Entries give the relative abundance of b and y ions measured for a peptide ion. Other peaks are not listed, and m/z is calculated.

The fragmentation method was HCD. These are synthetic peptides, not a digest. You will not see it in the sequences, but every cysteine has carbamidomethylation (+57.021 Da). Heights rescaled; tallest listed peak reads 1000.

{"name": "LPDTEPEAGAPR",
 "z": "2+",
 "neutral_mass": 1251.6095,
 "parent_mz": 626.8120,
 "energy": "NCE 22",
 "mz_values": [175.119, 211.144, 272.172, 326.171, 343.209, 349.185, 400.230, 413.706, 427.219, 471.267, 521.744, 556.261, 570.270, 600.310, 653.314, 697.363, 782.357, 826.405, 853.394, 910.415, 927.453, 981.452, 1042.480, 1139.533],
 "intensity_values": [4, 61, 51, 75, 13, 29, 53, 7, 63, 53, 16, 380, 1000, 19, 4, 783, 22, 98, 17, 7, 98, 26, 168, 36],
 "label": ["y1", "b2", "y2", "b3", "y3", "y7²⁺", "y4", "y8²⁺", "b4", "y5", "y10²⁺", "b5", "y11²⁺", "y6", "b6", "y7", "b7", "y8", "b8", "b9", "y9", "b10", "y10", "y11"]}

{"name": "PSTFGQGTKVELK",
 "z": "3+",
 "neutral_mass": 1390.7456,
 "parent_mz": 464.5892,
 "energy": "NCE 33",
 "mz_values": [147.113, 185.092, 260.197, 286.140, 308.705, 359.229, 387.740, 389.239, 433.208, 451.769, 480.280, 488.308, 490.230, 502.264, 553.814, 566.785, 604.338, 616.403, 618.288, 623.327, 647.854, 717.451, 774.472, 776.357, 902.531, 959.552, 1106.620],
 "intensity_values": [867, 470, 893, 122, 25, 32, 85, 131, 93, 60, 447, 242, 34, 67, 688, 132, 446, 146, 59, 46, 1000, 79, 371, 31, 39, 352, 72],
 "label": ["y1", "b2", "y2", "b3", "y5²⁺", "y6²⁺", "y7²⁺", "y3", "b4", "y8²⁺", "y9²⁺", "y4", "b5", "b10²⁺", "y10²⁺", "b11²⁺", "y11²⁺", "y5", "b6", "b12²⁺", "y12²⁺", "y6", "y7", "b8", "y8", "y9", "y10"]}

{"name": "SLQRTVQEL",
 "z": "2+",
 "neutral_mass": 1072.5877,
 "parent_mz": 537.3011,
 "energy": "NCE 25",
 "mz_values": [132.102, 201.123, 261.145, 293.669, 329.182, 343.203, 389.203, 407.233, 437.243, 471.754, 485.283, 488.271, 493.785, 586.331, 589.319, 685.399, 745.420, 813.458, 873.479, 942.500],
 "intensity_values": [188, 256, 213, 4, 32, 26, 165, 266, 69, 604, 123, 19, 27, 107, 18, 646, 141, 1000, 420, 352],
 "label": ["y1", "b2", "y2", "b5²⁺", "b3", "b6²⁺", "y3", "b7²⁺", "y7²⁺", "b8²⁺", "b4", "y4", "y8²⁺", "b5", "y5", "b6", "y6", "b7", "y7", "b8"]}

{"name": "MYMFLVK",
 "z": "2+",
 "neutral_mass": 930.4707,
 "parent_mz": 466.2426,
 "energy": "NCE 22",
 "mz_values": [147.113, 246.181, 295.111, 319.191, 359.265, 400.722, 426.152, 506.334, 573.220, 637.374, 686.304, 785.372, 800.438],
 "intensity_values": [60, 44, 333, 5, 28, 21, 37, 146, 12, 1000, 16, 11, 936],
 "label": ["y1", "y2", "b2", "y5²⁺", "y3", "y6²⁺", "b3", "y4", "b4", "y5", "b5", "b6", "y6"]}

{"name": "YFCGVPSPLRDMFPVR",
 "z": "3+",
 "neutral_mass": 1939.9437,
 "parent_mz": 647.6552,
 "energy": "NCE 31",
 "mz_values": [175.119, 311.139, 471.170, 528.191, 565.811, 609.327, 649.349, 657.853, 707.387, 735.898, 815.913, 889.447],
 "intensity_values": [68, 95, 51, 11, 33, 13, 107, 1000, 45, 523, 965, 126],
 "label": ["y1", "b2", "b3", "b4", "y9²⁺", "y10²⁺", "y5", "y11²⁺", "y12²⁺", "y13²⁺", "y14²⁺", "y15²⁺"]}

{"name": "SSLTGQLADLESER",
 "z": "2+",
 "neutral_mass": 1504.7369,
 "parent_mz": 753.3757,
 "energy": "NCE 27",
 "mz_values": [175.071, 175.119, 288.155, 389.203, 391.194, 410.196, 446.225, 520.236, 574.283, 609.802, 633.320, 666.344, 687.367, 748.347, 819.384, 932.468, 1060.527, 1117.548, 1218.596],
 "intensity_values": [108, 83, 134, 290, 187, 76, 50, 169, 118, 101, 253, 160, 141, 480, 1000, 685, 249, 661, 423],
 "label": ["b2", "y1", "b3", "b4", "y3", "y7²⁺", "b5", "y4", "b6", "y11²⁺", "y5", "y12²⁺", "b7", "y6", "y7", "y8", "y9", "y10", "y11"]}

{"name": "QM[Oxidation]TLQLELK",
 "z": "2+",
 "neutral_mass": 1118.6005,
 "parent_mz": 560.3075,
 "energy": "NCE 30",
 "mz_values": [147.113, 260.197, 276.101, 372.237, 377.149, 389.239, 422.761, 490.233, 502.324, 618.292, 630.382, 743.466, 844.514, 973.502, 991.549],
 "intensity_values": [571, 889, 191, 33, 25, 341, 29, 56, 687, 22, 934, 500, 1000, 24, 96],
 "label": ["y1", "y2", "b2", "y6²⁺", "b3", "y3", "y7²⁺", "b4", "y4", "b5", "y5", "y6", "y7", "b8", "y8"]}

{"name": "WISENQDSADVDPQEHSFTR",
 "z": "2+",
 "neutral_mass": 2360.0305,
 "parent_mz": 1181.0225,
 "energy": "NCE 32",
 "mz_values": [175.119, 276.167, 300.171, 387.203, 423.235, 510.267, 630.288, 647.326, 744.839, 758.347, 776.369, 873.374, 904.427, 923.404, 1001.480, 1031.441, 1031.443, 1087.983, 1116.507, 1146.470, 1215.575, 1330.602, 1360.565, 1401.639, 1488.671, 1603.698, 1731.757],
 "intensity_values": [41, 40, 66, 23, 48, 103, 45, 199, 31, 32, 73, 27, 19, 20, 1000, 79, 79, 16, 143, 21, 86, 102, 38, 52, 98, 70, 32],
 "label": ["y1", "y2", "b2", "b3", "y3", "y4", "b5", "y5", "y13²⁺", "b6", "y6", "b7", "y7", "y16²⁺", "y8", "y18²⁺", "b9", "y19²⁺", "y9", "b10", "y10", "y11", "b12", "y12", "y13", "y14", "y15"]}

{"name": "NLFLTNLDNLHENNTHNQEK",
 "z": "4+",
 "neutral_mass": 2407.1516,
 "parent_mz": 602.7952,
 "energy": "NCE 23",
 "mz_values": [228.134, 375.203, 607.282, 640.965, 678.659, 727.682, 739.343, 796.856, 853.398, 910.420, 960.943],
 "intensity_values": [361, 215, 41, 463, 499, 1000, 90, 192, 179, 198, 543],
 "label": ["b2", "b3", "y15³⁺", "y16³⁺", "y17³⁺", "y18³⁺", "y12²⁺", "y13²⁺", "y14²⁺", "y15²⁺", "y16²⁺"]}

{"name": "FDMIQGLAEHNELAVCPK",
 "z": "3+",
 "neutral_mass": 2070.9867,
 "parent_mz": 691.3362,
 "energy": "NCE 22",
 "mz_values": [147.113, 244.166, 263.103, 394.143, 404.196, 503.265, 507.227, 534.269, 574.302, 598.790, 634.309, 635.286, 687.386, 690.851, 692.307, 693.311, 719.361, 783.391, 805.391, 839.933, 876.428, 905.453, 930.471, 962.966, 963.448, 1067.530],
 "intensity_values": [25, 47, 349, 344, 53, 26, 175, 40, 72, 44, 253, 90, 40, 172, 25, 34, 854, 1000, 44, 484, 26, 493, 21, 187, 198, 23],
 "label": ["y1", "y2", "b2", "b3", "y3", "y4", "b4", "y9²⁺", "y5", "y10²⁺", "y11²⁺", "b5", "y6", "y12²⁺", "b6", "b12²⁺", "y13²⁺", "y14²⁺", "b7", "y15²⁺", "b8", "y16²⁺", "y8", "y17²⁺", "b17²⁺", "y9"]}

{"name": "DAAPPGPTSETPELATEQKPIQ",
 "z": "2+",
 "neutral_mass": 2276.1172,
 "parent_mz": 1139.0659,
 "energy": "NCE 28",
 "mz_values": [147.076, 187.071, 258.108, 260.160, 355.161, 357.213, 485.308, 509.235, 613.367, 843.457, 914.494, 961.989, 1010.515, 1024.458, 1046.034, 1253.674, 1354.721],
 "intensity_values": [37, 17, 46, 12, 14, 69, 34, 19, 13, 20, 27, 25, 1000, 22, 49, 40, 18],
 "label": ["y1", "b2", "b3", "y2", "b4", "y3", "y4", "b6", "y5", "y7", "y8", "y18²⁺", "y19²⁺", "b11", "y20²⁺", "y11", "y12"]}

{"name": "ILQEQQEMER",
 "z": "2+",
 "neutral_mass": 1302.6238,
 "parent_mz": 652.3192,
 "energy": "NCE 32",
 "mz_values": [175.119, 227.175, 304.162, 355.234, 435.202, 484.277, 539.235, 564.245, 595.777, 692.303, 820.362, 949.404, 1077.463, 1190.547],
 "intensity_values": [184, 272, 143, 113, 244, 22, 83, 277, 74, 383, 475, 971, 1000, 178],
 "label": ["y1", "b2", "y2", "b3", "y3", "b4", "y8²⁺", "y4", "y9²⁺", "y5", "y6", "y7", "y8", "y9"]}